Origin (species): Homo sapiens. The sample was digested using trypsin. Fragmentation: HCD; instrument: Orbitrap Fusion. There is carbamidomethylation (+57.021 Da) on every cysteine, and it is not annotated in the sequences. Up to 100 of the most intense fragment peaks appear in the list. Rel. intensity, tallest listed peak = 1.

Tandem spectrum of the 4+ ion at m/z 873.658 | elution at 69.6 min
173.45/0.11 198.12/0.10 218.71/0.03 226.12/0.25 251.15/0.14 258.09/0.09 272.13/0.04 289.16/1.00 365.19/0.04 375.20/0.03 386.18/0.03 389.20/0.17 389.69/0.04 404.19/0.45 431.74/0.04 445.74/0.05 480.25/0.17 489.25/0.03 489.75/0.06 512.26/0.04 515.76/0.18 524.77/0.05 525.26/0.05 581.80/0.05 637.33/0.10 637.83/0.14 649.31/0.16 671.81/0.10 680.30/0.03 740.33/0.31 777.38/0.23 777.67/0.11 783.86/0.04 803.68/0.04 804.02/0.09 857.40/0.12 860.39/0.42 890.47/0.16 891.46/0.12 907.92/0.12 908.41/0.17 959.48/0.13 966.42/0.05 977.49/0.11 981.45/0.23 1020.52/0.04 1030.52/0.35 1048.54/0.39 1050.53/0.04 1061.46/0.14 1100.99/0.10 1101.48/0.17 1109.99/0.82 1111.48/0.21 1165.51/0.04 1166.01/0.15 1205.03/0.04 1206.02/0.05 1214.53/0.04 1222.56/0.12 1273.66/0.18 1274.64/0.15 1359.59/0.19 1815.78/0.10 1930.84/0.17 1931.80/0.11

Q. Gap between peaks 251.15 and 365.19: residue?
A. Gap 114.04: asparagine (N), residue mass 114.04.

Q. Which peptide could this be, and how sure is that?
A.
- LHNFHQLSAPQPCFTFSHPNRDPMIDN[+0.9840]NR	98%

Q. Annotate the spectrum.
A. y2 = 289.16, y3 = 404.19, y7 = 860.39, y11 2+ = 671.81, y12 2+ = 740.33, y13 2+ = 783.86, y14 2+ = 857.40, y15 2+ = 907.92, y16 2+ = 981.45, y17 2+ = 1061.46, y18 2+ = 1109.99, y20 2+ = 1222.56, b2 = 251.15, b3 = 365.19, b4 = 512.26, b5 = 649.31, b6 = 777.38, b6 2+ = 389.20, b7 = 890.47, b7 2+ = 445.74, b8 = 977.49, b8 2+ = 489.25, b9 = 1048.54, b9 2+ = 524.77, b11 = 1273.66, b11 2+ = 637.33, y2-NH3 = 272.13, y3-H2O = 386.18, y18-H2O 2+ = 1100.99, y18-NH3 2+ = 1101.48, y19-NH3 2+ = 1165.51, b8-H2O = 959.48, b8-H2O 2+ = 480.25, b9-H2O = 1030.52, b9-H2O 2+ = 515.76, int PQ-CO = 198.12, int PQ = 226.12, int PC = 258.09, b11 2+ isotope = 637.83

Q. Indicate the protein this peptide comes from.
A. Protein arginine N-methyltransferase 5 (PRMT5, O14744), residues 506 to 534.

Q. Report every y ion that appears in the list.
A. y2, y3, y7, y11, y12, y13, y14, y15, y16, y17, y18 and y20.

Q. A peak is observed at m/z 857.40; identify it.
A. You are looking at y14 2+ at m/z 857.40, which corresponds to the last 14 residues (FSHPNRDPMIDNNR), charge 2+.